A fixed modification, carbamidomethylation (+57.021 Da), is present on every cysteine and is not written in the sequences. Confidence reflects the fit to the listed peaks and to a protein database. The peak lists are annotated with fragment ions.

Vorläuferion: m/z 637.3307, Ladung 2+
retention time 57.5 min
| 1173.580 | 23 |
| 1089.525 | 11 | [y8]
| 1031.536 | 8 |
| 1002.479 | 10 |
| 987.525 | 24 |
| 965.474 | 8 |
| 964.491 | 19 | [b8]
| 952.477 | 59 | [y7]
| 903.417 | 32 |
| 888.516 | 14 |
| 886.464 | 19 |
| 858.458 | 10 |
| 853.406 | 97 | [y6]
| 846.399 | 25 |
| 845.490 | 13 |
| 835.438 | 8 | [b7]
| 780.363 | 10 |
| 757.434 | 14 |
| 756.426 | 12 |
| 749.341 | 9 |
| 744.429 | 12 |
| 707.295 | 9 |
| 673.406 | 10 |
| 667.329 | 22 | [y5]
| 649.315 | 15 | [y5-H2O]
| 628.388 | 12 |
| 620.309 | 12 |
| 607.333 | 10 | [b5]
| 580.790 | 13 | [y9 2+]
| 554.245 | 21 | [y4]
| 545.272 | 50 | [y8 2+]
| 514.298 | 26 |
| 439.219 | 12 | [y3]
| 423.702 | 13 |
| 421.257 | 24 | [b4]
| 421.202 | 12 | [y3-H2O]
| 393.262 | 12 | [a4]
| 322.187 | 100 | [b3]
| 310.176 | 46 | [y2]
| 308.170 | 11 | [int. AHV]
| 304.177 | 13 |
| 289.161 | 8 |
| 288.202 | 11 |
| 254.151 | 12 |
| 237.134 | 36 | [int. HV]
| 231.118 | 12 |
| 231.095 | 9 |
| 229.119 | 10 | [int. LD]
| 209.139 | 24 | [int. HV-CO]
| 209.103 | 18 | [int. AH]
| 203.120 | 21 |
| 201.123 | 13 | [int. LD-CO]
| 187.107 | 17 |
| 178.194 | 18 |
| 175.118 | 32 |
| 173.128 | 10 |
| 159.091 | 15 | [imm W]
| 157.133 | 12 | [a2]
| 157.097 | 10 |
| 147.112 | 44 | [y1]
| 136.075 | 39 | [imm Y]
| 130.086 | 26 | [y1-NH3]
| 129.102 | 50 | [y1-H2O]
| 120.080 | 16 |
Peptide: LAHVWLDEYK - very strong, 99%
Mods: none
Monoisotopic mass: 1272.6503 Da
Error: -2.7 ppm
Matched intensity: 62%
Bond coverage: 9 of 9
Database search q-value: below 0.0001
Protein: Polypeptide N-acetylgalactosaminyltransferase 11 (GALNT11, Q8NCW6)
Precursor neutral mass: 1272.647 Da

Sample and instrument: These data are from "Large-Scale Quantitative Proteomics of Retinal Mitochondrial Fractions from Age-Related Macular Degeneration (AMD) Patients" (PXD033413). organism=Homo sapiens. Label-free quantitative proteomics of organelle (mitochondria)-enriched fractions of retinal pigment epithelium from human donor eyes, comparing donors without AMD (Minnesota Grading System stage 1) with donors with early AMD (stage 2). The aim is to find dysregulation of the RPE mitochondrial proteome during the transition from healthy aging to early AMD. Sample details: material: retinal pigment epithelium, organelle-enriched fraction; clinical group: no AMD (Minnesota Grading System stage 1). The proteins had been digested by trypsin. Source instrument: Orbitrap Fusion Lumos.